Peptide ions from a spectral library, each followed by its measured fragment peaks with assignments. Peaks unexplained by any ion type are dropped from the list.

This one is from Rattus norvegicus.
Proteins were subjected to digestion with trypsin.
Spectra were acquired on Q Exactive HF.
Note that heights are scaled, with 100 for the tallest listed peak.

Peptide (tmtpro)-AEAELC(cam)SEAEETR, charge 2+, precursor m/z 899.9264
158.092=1 [y1-NH3+];175.119=4 [y1+];259.140=1 [y2-NH3+];276.166=8 [y2+];305.214=2 [tag ion];348.256=2 [a1+];376.251=5 [b1+];405.209=3 [y3+]
505.294=4 [b2+];576.331=3 [b3+];605.288=6 [y5+];705.373=7 [b4+];734.331=1 [y6+];818.457=5 [b5+];821.362=3 [y7+];978.488=3 [b6+]
981.393=3 [y8+];1094.478=7 [y9+];1194.562=3 [b8+];1223.521=3 [y10+];1265.600=2 [b9+];1294.557=9 [y11+];1394.642=2 [b10+];1405.586=1 [y12-H2O+]
1423.600=6 [y12+];1523.686=2 [b11+];1798.842=100 [p+]
Confidence in the match: 0.99

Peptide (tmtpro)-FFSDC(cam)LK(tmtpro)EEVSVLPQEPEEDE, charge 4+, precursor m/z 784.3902
120.081=16 [imm F];148.060=36 [y1+];185.056=10 [int. SD-H2O];187.108=4 [int. VS];198.124=5 [int. PQ-CO];199.108=13 [int. EP-CO];203.066=6 [int. SD];209.092=5 [int. EP-H2O]
226.119=31 [int. PQ];227.102=21 [int. EP];241.082=9 [int. EE-H2O];245.077=12 [y2-H2O+];258.108=6 [int. QE];259.092=13 [int. EE];263.087=29 [y2+];305.214=21 [tag ion]
338.135=11 [int. EPE-H2O];355.160=51 [int. PQE];356.145=16 [int. EPE];374.119=6 [y3-H2O+];392.130=3 [y3+];452.283=22 [b1+];468.245=5 [int. LPQE];471.172=21 [int. PEED]
546.393=5 [int. LK(tmtpro)];562.352=22 [int. K(tmtpro)E];581.256=10 [int. PQEPE];599.351=25 [b2+];600.215=11 [y5-H2O+];618.225=39 [y5+];668.372=6 [b3-H2O+];675.436=7 [int. LK(tmtpro)E]
686.384=19 [b3+];691.395=15 [int. K(tmtpro)EE];706.425=7 [int. C(cam)LK(tmtpro)];710.300=9 [int. PQEPEE];747.269=4 [y6+];790.461=3 [int. K(tmtpro)EEV];801.410=45 [b4+];818.436=9 [b8++]
835.464=4 [int. C(cam)LK(tmtpro)E];954.364=5 [y8-H2O+];961.440=45 [b5+];972.379=23 [y8+];1074.525=10 [b6+];1085.463=6 [y9+];1478.833=9 [a7+];1488.820=10 [b7-H2O+]
1506.827=100 [b7+];1607.872=5 [a8+];1635.869=58 [b8+];1736.917=12 [a9+];1764.911=84 [b9+];1835.985=8 [a10+];1863.983=42 [b10+];1923.019=9 [a11+]
1933.001=91 [b11-H2O+];1951.011=74 [b11+];2022.086=16 [a12+];2032.071=49 [b12-H2O+];2050.082=34 [b12+];2135.170=4 [a13+];2163.166=30 [b13+]
Confidence in the match: 0.99